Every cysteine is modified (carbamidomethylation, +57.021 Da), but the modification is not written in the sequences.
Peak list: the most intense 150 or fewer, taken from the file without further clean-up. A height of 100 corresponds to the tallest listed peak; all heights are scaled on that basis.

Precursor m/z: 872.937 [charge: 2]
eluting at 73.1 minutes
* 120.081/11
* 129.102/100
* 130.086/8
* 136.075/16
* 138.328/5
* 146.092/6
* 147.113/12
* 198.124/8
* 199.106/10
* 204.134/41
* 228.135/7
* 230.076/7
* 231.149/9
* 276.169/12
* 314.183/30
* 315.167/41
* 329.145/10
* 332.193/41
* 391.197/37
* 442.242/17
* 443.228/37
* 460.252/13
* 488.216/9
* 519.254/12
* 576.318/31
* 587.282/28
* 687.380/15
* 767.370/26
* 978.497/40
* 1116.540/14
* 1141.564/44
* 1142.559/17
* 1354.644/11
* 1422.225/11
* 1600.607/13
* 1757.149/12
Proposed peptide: KFDNVYYQNLQQGK
Certainty: 99%
Lower-ranked matches: n/a
Modifications: none | Chemical formula: C79H117N21O24 | Share of listed intensity explained: 83% | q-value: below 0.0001 | Residues whose order the peaks leave open: K1-F2, N4-V5, Y7-Q8, N9-L10
Ion assignments:
m/z 147.113: y(1)
m/z 204.134: y(2)
m/z 332.193: y(3)
m/z 460.252: y(4)
m/z 687.380: y(6)
m/z 978.497: y(8)
m/z 1141.564: y(9)
m/z 276.169: b(2)
m/z 391.197: b(3)
m/z 767.370: b(6)
m/z 129.102: y(1)-H2O
m/z 130.086: y(1)-NH3
m/z 314.183: y(3)-H2O
m/z 315.167: y(3)-NH3
m/z 442.242: y(4)-H2O
m/z 443.228: y(4)-NH3
m/z 488.216: b(4)-NH3
m/z 587.282: b(5)-NH3
m/z 228.135: NL internal
m/z 230.076: DN internal
m/z 329.145: DNV internal
m/z 519.254: YQNL internal
m/z 120.081: imm(F)
m/z 136.075: imm(Y)
m/z 1142.559: y(9) isotope

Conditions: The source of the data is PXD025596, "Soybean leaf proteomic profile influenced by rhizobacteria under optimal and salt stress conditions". organism=Glycine max. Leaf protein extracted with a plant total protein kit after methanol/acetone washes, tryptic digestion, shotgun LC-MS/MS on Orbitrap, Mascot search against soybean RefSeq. Sample details: material: leaf; setting: growth chamber, vermiculite; time: 28 days after planting. Digestion was done with trypsin. Instrument | Q Exactive HF.